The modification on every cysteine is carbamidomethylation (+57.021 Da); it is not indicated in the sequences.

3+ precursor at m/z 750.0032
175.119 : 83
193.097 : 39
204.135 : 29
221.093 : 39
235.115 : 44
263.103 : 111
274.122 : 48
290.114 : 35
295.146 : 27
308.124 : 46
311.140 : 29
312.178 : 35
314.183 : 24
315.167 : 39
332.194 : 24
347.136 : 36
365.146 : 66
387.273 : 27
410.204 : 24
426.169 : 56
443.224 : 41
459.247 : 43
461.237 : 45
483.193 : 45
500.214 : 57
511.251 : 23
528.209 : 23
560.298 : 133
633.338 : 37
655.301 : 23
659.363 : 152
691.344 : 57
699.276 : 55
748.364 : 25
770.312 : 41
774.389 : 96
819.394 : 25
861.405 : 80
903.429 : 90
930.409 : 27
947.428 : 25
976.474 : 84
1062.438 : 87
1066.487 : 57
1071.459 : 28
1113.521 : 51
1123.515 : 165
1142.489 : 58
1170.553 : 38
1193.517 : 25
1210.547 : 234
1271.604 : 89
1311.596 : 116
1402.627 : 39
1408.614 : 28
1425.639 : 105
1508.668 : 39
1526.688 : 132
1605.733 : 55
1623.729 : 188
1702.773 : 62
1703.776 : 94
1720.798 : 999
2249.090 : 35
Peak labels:
y1: 175.12
y2: 312.18
y3: 459.25
y4: 560.30
y5: 659.36
y6: 774.39
y7: 903.43
y8: 1066.49
y9: 1123.52
y10: 1210.55
y11: 1311.60
y12: 1425.64
y13: 1526.69
y14: 1623.73
y15: 1720.80
b3: 308.12
b4: 365.15
b5: 528.21
y10-NH3: 1193.52
y12-NH3: 1408.61
y13-H2O: 1508.67
y14-H2O: 1605.73
y15-H2O: 1702.77
y15-NH3: 1703.78
b3-H2O: 290.11
b4-H2O: 347.14
a5: 500.21
int(GY-CO): 193.10
int(GY): 221.09
int(PPTN): 410.20
int(PPTNT): 511.25
Best hit: SGYGYPPTNTSGYEDVTFHR
Estimated confidence: 99%
Modifications: none
Molecular formula: C100H138N26O34
Matched intensity: 69%
From protein: Uncharacterized protein (g.35927, A0A1B6EI96)
Precursor neutral mass: 2246.988 Da
Stretches of unproven order: S1-Y3

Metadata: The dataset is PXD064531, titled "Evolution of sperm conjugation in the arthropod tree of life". Digestion: trypsin. The measurements were made on Orbitrap Fusion Lumos.